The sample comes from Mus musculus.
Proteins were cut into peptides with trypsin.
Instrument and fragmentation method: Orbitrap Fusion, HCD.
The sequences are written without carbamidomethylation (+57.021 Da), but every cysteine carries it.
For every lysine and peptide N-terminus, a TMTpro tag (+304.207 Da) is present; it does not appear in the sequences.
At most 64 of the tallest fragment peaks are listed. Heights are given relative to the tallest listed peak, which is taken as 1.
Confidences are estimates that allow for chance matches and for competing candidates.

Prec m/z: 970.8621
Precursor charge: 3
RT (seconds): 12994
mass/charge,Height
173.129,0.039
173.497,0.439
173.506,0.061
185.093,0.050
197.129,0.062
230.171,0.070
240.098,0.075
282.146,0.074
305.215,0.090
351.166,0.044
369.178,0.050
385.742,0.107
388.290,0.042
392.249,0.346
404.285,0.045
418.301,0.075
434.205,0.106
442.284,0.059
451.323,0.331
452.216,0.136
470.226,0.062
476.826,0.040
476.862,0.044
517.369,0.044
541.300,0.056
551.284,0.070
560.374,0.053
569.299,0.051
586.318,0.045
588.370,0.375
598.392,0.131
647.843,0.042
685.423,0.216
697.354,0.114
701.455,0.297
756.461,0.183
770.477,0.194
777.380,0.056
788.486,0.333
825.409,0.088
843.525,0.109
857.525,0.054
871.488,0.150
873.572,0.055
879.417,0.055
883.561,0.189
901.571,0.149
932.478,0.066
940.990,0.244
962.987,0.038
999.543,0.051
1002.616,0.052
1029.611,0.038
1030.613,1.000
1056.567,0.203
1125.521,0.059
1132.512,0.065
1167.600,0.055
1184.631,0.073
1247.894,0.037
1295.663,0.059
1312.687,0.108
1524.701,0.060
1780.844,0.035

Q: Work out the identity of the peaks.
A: 451.323: y1 +K, 598.392: y2 +F, 685.423: y3 +S, 756.461: y4 +A, 871.488: y5 +D, 999.543: y6 +Q, 1056.567: y7 +G, 1184.631: y8 +Q, 1312.687: y9 +Q, 940.990: y15^2+, 392.249: b1 +S, 588.370: b3 +PV, 701.455: b4 +I, 788.486: b5 +S, 901.571: b6 +I, 1030.613: b7 +E, 1167.600: y8-NH3, 1295.663: y9-NH3, 647.843: y9-H2O^2+, 932.478: y15-NH3^2+, 770.477: b5-H2O, 883.561: b6-H2O, 560.374: a3, 873.572: a6, 1002.616: a7, 185.093: int PS, 197.129: int PV, 282.146: int PPS, 369.178: int PPSS, 470.226: int PPSST, 569.299: int PPSSTV, 305.215: intact tag

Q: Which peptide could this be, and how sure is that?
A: SPVISIEPPSSTVQQGQDASFK
Estimated confidence: 99%
Other contenders: -

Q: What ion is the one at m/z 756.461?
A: m/z 756.461 is identified as y4, representing the last 4 residues (ASFK), charge 1+.

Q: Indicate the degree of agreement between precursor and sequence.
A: The theoretical value, m/z 970.8617, yields a relative error of +0.5 ppm.